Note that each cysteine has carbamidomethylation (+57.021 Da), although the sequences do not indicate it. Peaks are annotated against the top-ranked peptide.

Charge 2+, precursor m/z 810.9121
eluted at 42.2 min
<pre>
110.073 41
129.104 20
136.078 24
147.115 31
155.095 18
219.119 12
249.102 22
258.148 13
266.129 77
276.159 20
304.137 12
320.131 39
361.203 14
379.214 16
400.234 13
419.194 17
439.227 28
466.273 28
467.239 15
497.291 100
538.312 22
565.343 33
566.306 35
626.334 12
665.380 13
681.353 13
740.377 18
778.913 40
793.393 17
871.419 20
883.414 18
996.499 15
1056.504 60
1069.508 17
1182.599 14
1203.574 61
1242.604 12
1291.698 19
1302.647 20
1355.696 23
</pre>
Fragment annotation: y1+ +K (147.115), y2+ +E (276.159), y3+ +Y (439.227), y5+ +EI (681.353), y7+ +SD (883.414), y8+ +I (996.499), y10+ +M[+15.9949]V (1242.604), y11+ +I (1355.696), b2+ +HQ (266.129), b3+ +I (379.214), b9+ (1069.508), b10+ +I (1182.599), y1-H2O+ (129.104), y2-H2O+ (258.148), y11-CH4SO+ (1291.698), b2-NH3+ (249.102), b3-H2O+ (361.203), p-CH4SO++ (778.913), immonium H (110.073), immonium Y (136.078)
Ranking:
1. HQIM[+15.9949]VISDEIYEK (very high, 99%)
PTMs: oxidation on M4; Monoisotopic mass: 1619.7865 Da; Backbone bonds with an ion: 9 of 12; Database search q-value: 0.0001; Taxon: Brochothrix thermosphacta; Measured neutral mass: 1619.810 Da
Probably co-isolated: TAM[+15.9949]VFGQMNEPPGAR (2+), giving b3+ (320.131), y4+ (400.234), y5+ (497.291), y6+ (626.334), y7+ (740.377), y8+ (871.419), y10+ (1056.504), y11+ (1203.574), y12+ (1302.647)

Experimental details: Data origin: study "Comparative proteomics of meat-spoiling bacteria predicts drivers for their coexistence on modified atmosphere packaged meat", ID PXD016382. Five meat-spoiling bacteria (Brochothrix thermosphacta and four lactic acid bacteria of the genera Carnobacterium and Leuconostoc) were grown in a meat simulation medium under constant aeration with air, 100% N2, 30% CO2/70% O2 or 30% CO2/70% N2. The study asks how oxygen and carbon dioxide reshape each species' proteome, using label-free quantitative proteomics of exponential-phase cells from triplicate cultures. The sample: material: bacterial cells; medium: meat simulation medium; time: exponential growth phase. Proteins were subjected to digestion with trypsin. Spectra from Q Exactive HF-X, fragmentation method HCD.